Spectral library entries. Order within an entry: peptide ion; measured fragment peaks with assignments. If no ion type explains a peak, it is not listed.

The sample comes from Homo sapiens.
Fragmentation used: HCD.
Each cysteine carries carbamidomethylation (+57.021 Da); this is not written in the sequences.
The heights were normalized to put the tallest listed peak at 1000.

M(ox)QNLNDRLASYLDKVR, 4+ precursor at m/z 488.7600
136.075 , 1000 Y immonium;
158.092 , 190 y1-NH3;
175.119 , 249 y1;
193.131 , 54 y3-NH3^2;
201.123 , 108 LD-CO internal;
201.645 , 76 y3^2;
212.102 , 61 b2-CH4SO;
229.118 , 63 LD internal;
259.155 , 85 y4^2;
274.187 , 162 y2;
276.101 , 59 b2;
315.699 , 101 y5^2;
402.282 , 318 y3;
440.749 , 68 y7^2;
445.917 , 59 y11^3;
472.756 , 88 prec-CH4SO^4;
473.006 , 112 prec-CH4SO^4 13C;
476.267 , 56 y8^2;
483.931 , 103 y12^3;
484.499 , 51 prec-NH3^4;
517.309 , 519 y4;
521.625 , 72 y13^3;
521.960 , 76 y13^3 13C;
630.395 , 205 y5;
725.395 , 177 y12^2;
793.457 , 53 y6;
880.491 , 73 y7
Confidence: 90%